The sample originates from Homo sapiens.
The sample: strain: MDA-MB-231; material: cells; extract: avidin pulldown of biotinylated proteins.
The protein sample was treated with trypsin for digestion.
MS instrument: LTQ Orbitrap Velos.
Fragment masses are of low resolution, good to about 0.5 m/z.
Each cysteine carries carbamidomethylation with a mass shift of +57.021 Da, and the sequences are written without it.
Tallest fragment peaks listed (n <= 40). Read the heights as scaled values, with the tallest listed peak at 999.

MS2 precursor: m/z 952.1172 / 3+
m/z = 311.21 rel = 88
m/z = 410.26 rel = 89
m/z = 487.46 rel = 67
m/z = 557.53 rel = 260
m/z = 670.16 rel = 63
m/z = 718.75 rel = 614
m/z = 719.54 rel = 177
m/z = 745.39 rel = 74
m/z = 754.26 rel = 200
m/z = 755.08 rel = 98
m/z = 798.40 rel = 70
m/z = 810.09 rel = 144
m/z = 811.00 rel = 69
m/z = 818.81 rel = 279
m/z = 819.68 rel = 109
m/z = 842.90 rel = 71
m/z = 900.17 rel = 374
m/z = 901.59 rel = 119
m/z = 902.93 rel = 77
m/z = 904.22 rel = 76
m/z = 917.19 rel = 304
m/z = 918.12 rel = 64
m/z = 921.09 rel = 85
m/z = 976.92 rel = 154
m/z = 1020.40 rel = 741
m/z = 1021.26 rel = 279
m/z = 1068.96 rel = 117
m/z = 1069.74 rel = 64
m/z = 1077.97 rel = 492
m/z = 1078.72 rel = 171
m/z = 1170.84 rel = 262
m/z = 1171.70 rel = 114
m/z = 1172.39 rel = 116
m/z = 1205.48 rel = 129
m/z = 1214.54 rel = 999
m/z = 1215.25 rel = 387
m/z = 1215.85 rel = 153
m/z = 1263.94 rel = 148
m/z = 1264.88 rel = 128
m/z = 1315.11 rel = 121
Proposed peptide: [Formyl]-QATVSWDSGGSDEAPPKPSRPGYPSPR (prob. 30%); else QAT[Formyl]VSWDSGGSDEAPPKPSRPGYPSPR (prob. 10%)
These differ only in where the modification sits.
Precursor neutral mass: 2853.330 Da
Identified fragments, assuming the first:
- 557.53: y10^2+
- 670.16: y12^2+
- 754.26: y14^2+
- 818.81: y15^2+
- 976.92: y19^2+
- 1020.40: y20^2+
- 1077.97: y21^2+
- 1170.84: y22^2+
- 1214.54: y23^2+
- 1263.94: y24^2+
- 842.90: y24^3+
- 900.17: y26^3+
- 311.21: b3-18
- 410.26: b4-18
- 718.75: y13^2+ or y21^3+
- 1068.96: y21-17^2+ or y21-18^2+